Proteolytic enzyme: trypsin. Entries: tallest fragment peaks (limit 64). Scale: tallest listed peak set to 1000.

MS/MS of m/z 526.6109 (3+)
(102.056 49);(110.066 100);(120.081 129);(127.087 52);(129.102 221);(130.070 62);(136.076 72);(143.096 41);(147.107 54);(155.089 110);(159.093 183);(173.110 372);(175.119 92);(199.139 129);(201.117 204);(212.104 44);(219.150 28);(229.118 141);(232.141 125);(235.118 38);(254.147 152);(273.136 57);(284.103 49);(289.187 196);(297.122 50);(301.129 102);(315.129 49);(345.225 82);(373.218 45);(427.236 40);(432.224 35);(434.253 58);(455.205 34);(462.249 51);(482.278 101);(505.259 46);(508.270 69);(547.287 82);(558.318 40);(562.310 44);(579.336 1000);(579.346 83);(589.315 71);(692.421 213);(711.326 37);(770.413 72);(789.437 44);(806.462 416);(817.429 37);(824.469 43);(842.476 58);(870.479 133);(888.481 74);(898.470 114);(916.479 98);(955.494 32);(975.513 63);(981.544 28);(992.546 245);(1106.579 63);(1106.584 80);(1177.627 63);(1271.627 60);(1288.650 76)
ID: ATVEANWNLPHLGR
Est. probability: 0.99
Mods: none | Precursor error: -0.1 ppm | Matched intensity: 53% | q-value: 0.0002 | Observed mass: 1576.811 Da | Order not fixed by the main ion series: A1-E4
Fragment annotation: 102.06: immonium E, 159.09: immonium W, 175.12: y1, 229.12: int VE, 232.14: y2, 235.12: int PH, 254.15: b3-H2O, 273.14: int NW-CO, 297.12: int EAN-H2O, 301.13: int NW, 315.13: int EAN, 345.23: y3, 462.25: int NLPH, 482.28: y4, 562.31: y5-NH3, 579.34: y5, 589.32: y10^2, 692.42: y6, 789.44: y7-NH3, 806.46: y7, 975.51: y8-NH3, 992.55: y8, 1106.58: y9, 1177.63: y10, 1288.65: y11-H2O